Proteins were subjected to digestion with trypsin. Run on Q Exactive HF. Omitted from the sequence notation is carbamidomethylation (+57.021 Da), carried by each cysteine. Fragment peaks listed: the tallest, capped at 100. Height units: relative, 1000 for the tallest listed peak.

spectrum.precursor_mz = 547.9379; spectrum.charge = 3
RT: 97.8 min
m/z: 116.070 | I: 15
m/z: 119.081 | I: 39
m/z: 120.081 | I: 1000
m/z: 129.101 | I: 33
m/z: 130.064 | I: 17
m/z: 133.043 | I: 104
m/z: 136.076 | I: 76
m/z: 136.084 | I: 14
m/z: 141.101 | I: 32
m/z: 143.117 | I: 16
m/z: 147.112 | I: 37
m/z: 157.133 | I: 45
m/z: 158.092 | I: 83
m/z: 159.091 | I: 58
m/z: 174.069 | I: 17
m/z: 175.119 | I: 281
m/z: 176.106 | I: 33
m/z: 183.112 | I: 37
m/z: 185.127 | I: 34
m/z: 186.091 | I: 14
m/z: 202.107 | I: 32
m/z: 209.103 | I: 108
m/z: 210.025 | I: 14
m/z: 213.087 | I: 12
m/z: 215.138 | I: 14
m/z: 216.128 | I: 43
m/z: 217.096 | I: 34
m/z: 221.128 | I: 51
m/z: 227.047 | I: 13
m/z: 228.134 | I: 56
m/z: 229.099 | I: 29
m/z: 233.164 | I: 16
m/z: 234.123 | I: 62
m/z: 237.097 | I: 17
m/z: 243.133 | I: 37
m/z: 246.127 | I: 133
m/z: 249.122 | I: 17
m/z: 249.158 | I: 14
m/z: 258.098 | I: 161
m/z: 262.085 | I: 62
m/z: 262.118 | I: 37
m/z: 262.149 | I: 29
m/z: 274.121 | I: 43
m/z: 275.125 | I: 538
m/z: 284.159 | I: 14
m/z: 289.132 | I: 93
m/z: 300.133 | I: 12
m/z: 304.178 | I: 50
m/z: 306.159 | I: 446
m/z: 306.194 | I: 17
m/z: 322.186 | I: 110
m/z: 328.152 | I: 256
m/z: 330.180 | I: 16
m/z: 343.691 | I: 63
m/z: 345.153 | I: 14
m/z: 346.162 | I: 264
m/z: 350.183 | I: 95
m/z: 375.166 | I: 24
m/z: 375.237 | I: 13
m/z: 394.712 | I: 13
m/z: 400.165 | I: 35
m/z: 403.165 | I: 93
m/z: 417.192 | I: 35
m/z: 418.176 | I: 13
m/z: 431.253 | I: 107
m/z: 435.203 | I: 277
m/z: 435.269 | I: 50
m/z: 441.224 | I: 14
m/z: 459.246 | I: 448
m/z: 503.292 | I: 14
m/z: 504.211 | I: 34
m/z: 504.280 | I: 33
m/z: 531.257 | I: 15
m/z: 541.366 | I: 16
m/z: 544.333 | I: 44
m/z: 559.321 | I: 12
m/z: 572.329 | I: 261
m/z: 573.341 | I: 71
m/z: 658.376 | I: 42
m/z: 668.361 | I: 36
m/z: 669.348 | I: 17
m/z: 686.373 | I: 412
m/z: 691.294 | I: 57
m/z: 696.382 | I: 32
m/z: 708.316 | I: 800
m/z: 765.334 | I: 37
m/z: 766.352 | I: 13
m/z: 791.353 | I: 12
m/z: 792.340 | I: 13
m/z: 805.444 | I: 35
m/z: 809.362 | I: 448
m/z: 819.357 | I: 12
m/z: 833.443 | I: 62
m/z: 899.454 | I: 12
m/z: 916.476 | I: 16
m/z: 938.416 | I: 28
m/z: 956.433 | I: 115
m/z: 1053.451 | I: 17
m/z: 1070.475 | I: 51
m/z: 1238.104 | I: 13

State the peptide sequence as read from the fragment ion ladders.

Since the precursor at m/z 547.9379 has charge 3+, its neutral mass is 1640.792 Da.

Reading the y ions from the C-terminus, with water plus a proton (19.018) as the start:
y1 175.119: +156.101 = R
y2 306.159: +131.040 = M
y3 435.203: +129.044 = E
y5 708.316: +273.113 = a mass that would fit C(+57.02) + L/I, or S + W
y6 809.362: +101.046 = T
y7 956.433: +147.071 = F
y8 1070.475: +114.042 = N
Going from the last y ion to the whole peptide (MH+): 571.32 = a gap of unknown composition

Series: b; read from: N-terminus; start: a proton (1.007):
b2 275.125: +274.118 = perhaps H + H
b3 346.162: +71.037 = A
b4 459.246: +113.084 = L/I
b5 572.329: +113.083 = L/I
b6 686.373: +114.044 = N
b7 833.443: +147.070 = F

What the steps support is [gap 274.118]ALLNFT[gap 273.113]EMR; they leave the rest open. Mass does not tell L from I, so L stands for either.

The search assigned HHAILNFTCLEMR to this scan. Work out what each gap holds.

HH accounts for the 274.118 gap (calc. 274.118).
C[+57.0215]L accounts for the 273.113 gap (calc. 273.115).
The whole peptide comes to 1640.792 Da, against 1640.792 measured.

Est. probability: 99%
Annotated peaks: 120.081 = Imm-F, 133.043 = Imm-C(cam), 157.133 = AI-CO internal, 158.092 = y(1)-NH3, 175.119 = y(1), 185.127 = AI internal, 209.103 = HA internal, 215.138 = LE-CO internal, 221.128 = FT-CO internal, 228.134 = LN internal, 234.123 = NF-CO internal, 243.133 = LE internal, 246.127 = CL-CO internal, 249.122 = FT internal, 262.085 = TC internal, 262.118 = NF internal, 274.121 = CL internal, 275.125 = b(2), 289.132 = y(2)-NH3, 306.159 = y(2), 322.186 = HAI internal, 328.152 = b(3)-H2O, 343.691 = b(6)++, 346.162 = b(3), 403.165 = CLE internal, 417.192 = y(3)-H2O, 418.176 = y(3)-NH3, 431.253 = a(4), 435.203 = y(3), 435.269 = HAIL internal, 459.246 = b(4), 504.211 = TCLE internal, 531.257 = y(4)-NH3, 544.333 = a(5), 572.329 = b(5), 658.376 = a(6), 668.361 = b(6)-H2O, 669.348 = b(6)-NH3, 686.373 = b(6), 691.294 = y(5)-NH3, 708.316 = y(5), 791.353 = y(6)-H2O, 792.340 = y(6)-NH3, 805.444 = a(7), 809.362 = y(6), 833.443 = b(7), 916.476 = b(8)-H2O, 938.416 = y(7)-H2O, 956.433 = y(7), 1053.451 = y(8)-NH3, 1070.475 = y(8)